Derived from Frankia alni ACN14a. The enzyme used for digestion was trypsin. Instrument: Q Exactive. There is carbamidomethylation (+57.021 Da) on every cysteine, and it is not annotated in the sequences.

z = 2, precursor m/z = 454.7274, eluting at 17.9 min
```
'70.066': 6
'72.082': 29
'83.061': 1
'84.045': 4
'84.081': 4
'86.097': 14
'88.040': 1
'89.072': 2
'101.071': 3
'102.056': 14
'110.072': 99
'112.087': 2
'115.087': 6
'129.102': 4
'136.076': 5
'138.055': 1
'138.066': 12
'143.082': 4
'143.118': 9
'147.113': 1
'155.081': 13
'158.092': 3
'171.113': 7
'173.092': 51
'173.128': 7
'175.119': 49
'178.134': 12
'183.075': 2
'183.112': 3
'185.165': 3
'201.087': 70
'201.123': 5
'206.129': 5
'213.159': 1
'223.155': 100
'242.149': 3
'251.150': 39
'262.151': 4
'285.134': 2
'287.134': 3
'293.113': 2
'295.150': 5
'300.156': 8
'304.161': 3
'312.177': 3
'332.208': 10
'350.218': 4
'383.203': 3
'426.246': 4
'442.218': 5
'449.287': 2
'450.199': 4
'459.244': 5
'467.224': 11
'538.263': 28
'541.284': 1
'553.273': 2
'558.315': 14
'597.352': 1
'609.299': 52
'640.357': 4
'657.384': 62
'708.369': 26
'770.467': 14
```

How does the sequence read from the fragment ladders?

Precursor at m/z 454.7274 and 2+, hence neutral mass 907.440 Da.

y series, C-terminal end first, starting from the mass of water plus a proton (19.018):
y1 175.119: +156.101 = R
y2 304.161: +129.042 = E
y3 467.224: +163.063 = Y
y4 538.263: +71.039 = A
y5 609.299: +71.036 = A
y6 708.369: +99.070 = V
Final y -> MH+: 200.08 = a gap consistent with A + E

From the N-terminus, the b series, with one proton (1.007) as its origin:
b2 201.087: +200.080 = a gap consistent with A + E
b3 300.156: +99.069 = V

So far the sequence reads {200.080}VAAYER, with masses in place of the unread parts.

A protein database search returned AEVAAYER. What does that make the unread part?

200.080: AE, 200.080 by calculation
Calculated mass 907.440 Da; observed 907.440 Da.

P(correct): 99%
Fragment annotation:
72.08,imm V
84.05,imm E-18
102.06,imm E
112.09,imm R-17
136.08,imm Y
158.09,y1-17
173.09,a2
175.12,y1
183.08,b2-18
201.09,b2
242.15,internal-VAA
287.13,y2-17
300.16,b3
304.16,y2
450.20,y3-17
467.22,y3
538.26,y4
609.30,y5
708.37,y6
Likely co-fragmented peptide: HIVVFHR, 2+, precursor 454.27. Ions: b2 251.15, y2 312.18, b3 350.22, b4 449.29, y3 459.24, y4 558.32, y5 657.38, y6 770.47